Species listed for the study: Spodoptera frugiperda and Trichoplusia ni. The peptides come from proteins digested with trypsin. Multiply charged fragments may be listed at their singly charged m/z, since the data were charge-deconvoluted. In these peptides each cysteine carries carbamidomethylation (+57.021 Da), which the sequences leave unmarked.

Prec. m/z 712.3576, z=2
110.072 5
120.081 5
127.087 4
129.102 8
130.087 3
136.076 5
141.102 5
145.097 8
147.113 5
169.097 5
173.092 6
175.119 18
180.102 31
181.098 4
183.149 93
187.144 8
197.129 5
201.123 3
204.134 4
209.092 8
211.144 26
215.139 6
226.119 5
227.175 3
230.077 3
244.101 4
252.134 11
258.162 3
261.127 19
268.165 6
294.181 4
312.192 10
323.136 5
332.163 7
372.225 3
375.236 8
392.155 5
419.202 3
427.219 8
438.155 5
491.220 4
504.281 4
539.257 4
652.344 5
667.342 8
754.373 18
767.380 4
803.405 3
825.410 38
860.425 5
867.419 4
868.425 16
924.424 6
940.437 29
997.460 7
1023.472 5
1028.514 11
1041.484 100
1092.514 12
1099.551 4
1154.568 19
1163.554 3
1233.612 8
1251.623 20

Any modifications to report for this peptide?
No, none.

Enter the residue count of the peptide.
The peptide is 13 residues long.

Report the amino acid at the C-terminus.
R, that is, arginine.

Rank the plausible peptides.
ATPITDASYETVR [firm, 99%]

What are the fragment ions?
[(175.119, "y1"), (375.236, "y3"), (504.281, "y4"), (667.342, "y5"), (754.373, "y6"), (825.410, "y7"), (940.437, "y8"), (1041.484, "y9"), (1154.568, "y10"), (1251.623, "y11"), (173.092, "b2"), (1023.472, "y9-H2O"), (1233.612, "y11-H2O"), (252.134, "b3-H2O"), (145.097, "a2"), (183.149, "PI-CO internal"), (187.144, "IT-CO internal"), (197.129, "IT-H2O internal"), (201.123, "TV internal"), (211.144, "PI internal"), (215.139, "IT internal"), (294.181, "TPI-H2O internal"), (312.192, "TPI internal"), (427.219, "PITD internal"), (136.076, "Imm-Y")]

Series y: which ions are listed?
y1, y3, y4, y5, y6, y7, y8, y9, y10 and y11.

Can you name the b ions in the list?
b2.

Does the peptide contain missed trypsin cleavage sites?
Count: 0.

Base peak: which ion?
Peak m/z 1041.484 -> y9: the last 9 residues (TDASYETVR), charge 1+.